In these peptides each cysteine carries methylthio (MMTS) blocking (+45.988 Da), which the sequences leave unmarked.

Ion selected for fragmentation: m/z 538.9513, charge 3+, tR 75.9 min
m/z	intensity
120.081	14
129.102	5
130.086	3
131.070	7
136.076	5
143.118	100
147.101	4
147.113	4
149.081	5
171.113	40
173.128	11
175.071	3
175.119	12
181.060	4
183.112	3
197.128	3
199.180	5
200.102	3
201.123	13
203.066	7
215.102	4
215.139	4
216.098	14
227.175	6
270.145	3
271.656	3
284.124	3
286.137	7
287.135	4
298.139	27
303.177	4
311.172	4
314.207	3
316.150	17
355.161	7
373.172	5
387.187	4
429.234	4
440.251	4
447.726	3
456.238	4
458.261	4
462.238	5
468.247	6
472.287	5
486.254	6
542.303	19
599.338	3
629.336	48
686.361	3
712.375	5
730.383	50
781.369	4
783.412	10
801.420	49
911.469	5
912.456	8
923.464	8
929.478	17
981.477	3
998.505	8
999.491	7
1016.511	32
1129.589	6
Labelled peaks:
175.119  y1
303.177  y2
542.303  y5
271.656  y5++
629.336  y6
730.383  y7
801.420  y8
929.478  y9
1016.511  y10
1129.589  y11
171.113  b2
286.137  b3
373.172  b4
486.254  b5
599.338  b6
712.375  y7-H2O
783.412  y8-H2O
911.469  y9-H2O
912.456  y9-NH3
456.238  y9-H2O++
998.505  y10-H2O
999.491  y10-NH3
355.161  b4-H2O
468.247  b5-H2O
143.118  a2
458.261  a5
173.128  internal SL-CO
175.071  internal DS-CO
183.112  internal T[Dehydrated]V
199.180  internal LL-CO
200.102  internal QA
201.123  internal SL
203.066  internal DS
215.102  internal VD
216.098  internal SQ
227.175  internal LL
287.135  internal SQA
298.139  internal DSL-H2O
311.172  internal T[Dehydrated]VQ
314.207  internal SLL
316.150  internal DSL
429.234  internal DSLL
Sequence: AVDSLLSQATSGT[Dehydrated]VQR
Certainty: 85%
Modified residues: dehydration on T13; Chemical formula: C67H115N21O25; Calculated monoisotopic mass: 1613.8373 Da; Precursor error: -3.2 ppm; Explained intensity: 85%; Bond coverage: 12 of 15; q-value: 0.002; Taxon: Marchantia polymorpha; Measured neutral mass: 1613.832 Da

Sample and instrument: Sample organism: Marchantia polymorpha. Digestion was done with trypsin. The measurements used Orbitrap Exploris 480 as the mass spectrometer and HCD for fragmentation.